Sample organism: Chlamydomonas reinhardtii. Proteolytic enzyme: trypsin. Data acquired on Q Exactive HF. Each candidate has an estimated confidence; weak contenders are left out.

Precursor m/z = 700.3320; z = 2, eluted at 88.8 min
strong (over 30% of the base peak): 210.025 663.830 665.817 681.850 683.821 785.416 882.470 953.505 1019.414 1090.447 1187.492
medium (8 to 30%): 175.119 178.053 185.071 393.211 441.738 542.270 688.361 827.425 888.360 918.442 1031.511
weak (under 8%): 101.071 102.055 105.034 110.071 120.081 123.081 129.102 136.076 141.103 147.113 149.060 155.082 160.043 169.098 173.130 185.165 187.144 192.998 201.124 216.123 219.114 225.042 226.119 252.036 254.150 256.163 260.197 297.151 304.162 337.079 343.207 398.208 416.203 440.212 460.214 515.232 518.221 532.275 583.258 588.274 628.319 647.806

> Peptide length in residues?
Peptide length = 12 residues.

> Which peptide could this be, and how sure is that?
IVPAMC(cam)ADYGFR
Confidence: 90%

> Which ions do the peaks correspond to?
| m/z | ion |
|---|---|
| 120.081 | imm F |
| 136.076 | imm Y |
| 175.119 | y1+ |
| 185.165 | a2+ |
| 542.270 | y4+ |
| 888.360 | y7+ |
| 1019.414 | y8+ |
| 1090.447 | y9+ |
| 1187.492 | y10+ |

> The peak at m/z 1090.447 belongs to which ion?
m/z 1090.447 is identified as y9+, representing the last 9 residues (AMCADYGFR), charge 1+.

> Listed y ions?
y1, y4, y7, y8, y9 and y10.

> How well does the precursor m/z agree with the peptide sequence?
Since the calculated m/z is 700.3285, the error works out to +5.0 ppm.